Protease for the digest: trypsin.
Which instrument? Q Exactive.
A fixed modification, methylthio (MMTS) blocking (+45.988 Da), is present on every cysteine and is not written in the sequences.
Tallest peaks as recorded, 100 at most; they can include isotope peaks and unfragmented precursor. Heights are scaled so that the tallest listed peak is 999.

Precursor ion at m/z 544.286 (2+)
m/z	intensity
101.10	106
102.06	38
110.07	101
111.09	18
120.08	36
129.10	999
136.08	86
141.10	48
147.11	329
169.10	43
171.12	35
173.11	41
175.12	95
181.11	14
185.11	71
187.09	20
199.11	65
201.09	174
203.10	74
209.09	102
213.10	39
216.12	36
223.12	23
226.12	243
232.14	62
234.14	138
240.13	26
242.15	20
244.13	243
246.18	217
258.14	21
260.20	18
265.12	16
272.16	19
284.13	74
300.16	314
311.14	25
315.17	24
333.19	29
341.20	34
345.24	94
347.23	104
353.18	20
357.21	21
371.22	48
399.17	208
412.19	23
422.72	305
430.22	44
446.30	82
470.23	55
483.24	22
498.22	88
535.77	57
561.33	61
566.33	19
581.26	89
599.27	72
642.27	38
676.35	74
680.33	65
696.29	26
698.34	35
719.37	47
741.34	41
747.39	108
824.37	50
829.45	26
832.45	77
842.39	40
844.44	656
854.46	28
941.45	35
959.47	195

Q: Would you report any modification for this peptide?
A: No, none.

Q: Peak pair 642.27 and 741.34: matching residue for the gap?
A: The step is 99.07; valine (V) has residue mass 99.07 and matches it.

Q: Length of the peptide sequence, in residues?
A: 10 residues.

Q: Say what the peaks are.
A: {"129.10": "y1-H2O", "147.11": "y1", "169.10": "int(PA)", "226.12": "b2-H2O", "244.13": "b2", "246.18": "y2", "272.16": "y5-H2O(2+)", "284.13": "int(DPA)", "347.23": "y3", "422.72": "y8(2+)", "446.30": "y4", "498.22": "int(PADDV)", "535.77": "precursor-NH3(2+)", "561.33": "y5", "599.27": "int(PADDVT)", "642.27": "b6", "676.35": "y6", "741.34": "b7", "747.39": "y7", "824.37": "b8-H2O", "842.39": "b8", "844.44": "y8", "941.45": "b9", "959.47": "y9"}

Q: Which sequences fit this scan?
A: KDPADDVTVK [confident]